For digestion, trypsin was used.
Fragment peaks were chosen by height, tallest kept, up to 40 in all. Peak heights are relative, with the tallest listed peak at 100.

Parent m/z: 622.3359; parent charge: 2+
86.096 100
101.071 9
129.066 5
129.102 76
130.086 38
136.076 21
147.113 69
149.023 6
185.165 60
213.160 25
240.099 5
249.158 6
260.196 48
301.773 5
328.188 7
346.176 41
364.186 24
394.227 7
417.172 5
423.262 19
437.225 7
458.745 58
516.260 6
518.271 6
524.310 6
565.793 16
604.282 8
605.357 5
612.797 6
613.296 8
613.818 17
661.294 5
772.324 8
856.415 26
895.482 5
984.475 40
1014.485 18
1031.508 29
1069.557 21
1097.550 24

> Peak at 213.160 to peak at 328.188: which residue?
The gap is 115.028, which matches aspartate (D), residue mass 115.027.

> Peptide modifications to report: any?
Modifications to report: none.

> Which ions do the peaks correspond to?
  147.113 y1 +K
  260.196 y2 +I
  394.227 y6^2
  458.745 y7^2 +E
  1031.508 y8 +D
  516.260 y8^2
  565.793 y9^2 +V
  213.160 b2 +IV
  328.188 b3 +D
  364.186 b6^2 +ERN
  856.415 b7 +E
  984.475 b8 +Q
  1097.550 b9 +I
  129.102 y1-H2O
  130.086 y1-NH3
  1014.485 y8-NH3
  185.165 a2
  1069.557 a9
  613.818 precursor-NH3^2
  86.096 immonium L/I
  101.071 immonium Q

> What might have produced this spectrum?
IVDERNEQIK (99%)

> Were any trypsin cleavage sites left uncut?
Cleavage was missed after R5, for a total of 1.

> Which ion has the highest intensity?
m/z 86.096 is immonium L/I: the immonium ion of leucine or isoleucine.

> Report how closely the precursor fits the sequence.
Calculation gives m/z 622.3357, hence an error of +0.3 ppm.